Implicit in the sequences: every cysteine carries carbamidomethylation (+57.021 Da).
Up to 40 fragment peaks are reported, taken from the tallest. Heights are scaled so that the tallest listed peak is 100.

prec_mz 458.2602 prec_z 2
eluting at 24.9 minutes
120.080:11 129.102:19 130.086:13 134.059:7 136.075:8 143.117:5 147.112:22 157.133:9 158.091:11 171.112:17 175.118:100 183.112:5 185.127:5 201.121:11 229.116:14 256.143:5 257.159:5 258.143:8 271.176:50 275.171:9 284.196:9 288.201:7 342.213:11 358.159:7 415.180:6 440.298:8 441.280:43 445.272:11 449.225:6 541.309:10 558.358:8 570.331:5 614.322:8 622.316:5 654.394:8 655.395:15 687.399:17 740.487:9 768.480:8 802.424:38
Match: IDELGIQK (very high)
PTMs: none
Chemical formula: C40H70N10O14
Precursor mass error: -1.6 ppm
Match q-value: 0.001
Protein match: rRNA methyltransferase 1, mitochondrial (CELE_Y45F3A.9, Q9XWY8)
Observed mass: 914.506 Da
Order not shown by the fragments: G5-I6
Fragment assignments: 129.10 (y1-H2O), 130.09 (y1-NH3), 147.11 (y1), 201.12 (a2), 229.12 (b2), 257.16 (y2-H2O), 258.14 (y2-NH3), 275.17 (y2), 284.20 (internal LGI), 358.16 (b3), 415.18 (internal DELG), 445.27 (y4), 558.36 (y5), 687.40 (y6), 802.42 (y7)

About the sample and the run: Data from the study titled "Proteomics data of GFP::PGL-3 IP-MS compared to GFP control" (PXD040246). Biological source: Caenorhabditis elegans. Conditions of this sample: material: embryos; treatment: heat stress (26 °C); extract: GFP-Trap immunoprecipitation. The proteins had been digested by trypsin. Fragment spectra were generated by HCD and measured on Orbitrap Exploris 480.